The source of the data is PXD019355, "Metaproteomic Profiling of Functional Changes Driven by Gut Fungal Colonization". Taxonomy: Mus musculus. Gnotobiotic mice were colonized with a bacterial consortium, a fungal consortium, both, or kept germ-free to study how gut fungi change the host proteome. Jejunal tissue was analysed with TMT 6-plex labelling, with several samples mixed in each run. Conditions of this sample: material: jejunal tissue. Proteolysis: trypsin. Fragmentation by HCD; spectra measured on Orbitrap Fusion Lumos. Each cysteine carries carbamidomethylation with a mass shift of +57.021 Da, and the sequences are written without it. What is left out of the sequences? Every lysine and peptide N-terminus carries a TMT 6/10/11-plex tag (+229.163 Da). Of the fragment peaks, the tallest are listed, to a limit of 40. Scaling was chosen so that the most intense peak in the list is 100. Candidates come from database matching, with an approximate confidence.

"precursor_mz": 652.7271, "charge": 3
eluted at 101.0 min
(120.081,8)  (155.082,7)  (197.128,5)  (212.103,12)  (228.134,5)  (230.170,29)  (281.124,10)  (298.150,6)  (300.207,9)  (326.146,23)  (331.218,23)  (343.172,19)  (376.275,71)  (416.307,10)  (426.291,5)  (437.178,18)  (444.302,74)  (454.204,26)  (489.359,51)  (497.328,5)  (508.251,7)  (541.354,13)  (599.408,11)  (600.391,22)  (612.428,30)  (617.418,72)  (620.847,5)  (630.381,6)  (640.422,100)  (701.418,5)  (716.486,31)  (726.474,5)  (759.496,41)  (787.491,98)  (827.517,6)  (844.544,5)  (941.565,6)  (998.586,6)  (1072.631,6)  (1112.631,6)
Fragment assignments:
640.422  b4
787.491  b5
444.302  b2
617.418  y3
376.275  y1
489.359  y2
759.496  a5
716.486  y4
612.428  a4
230.170  cleaved tag
454.204  PGGNQ internal
331.218  b1
326.146  PGGN internal
600.391  y3-NH3
541.354  b3
212.103  PGG internal
599.408  y3-H2O
416.307  a2
120.081  imm. F
155.082  PG internal
941.565  b7
998.586  b8
1112.631  b9
827.517  y5-NH3
1072.631  y8
426.291  b2-H2O
844.544  y5
197.128  PV internal
228.134  QV internal
Proposed sequence: TLPVFPGGNQVQIK
Chance of being right: 99%
Could also be: none close
Modified residues: only the fixed ones
Calculated monoisotopic mass: 1955.1610 Da
Mass error: -0.8 ppm
Share of listed intensity explained: 89%
Bond coverage: 13 of 13
Neutral mass: 1955.159 Da
Order taken from the database: none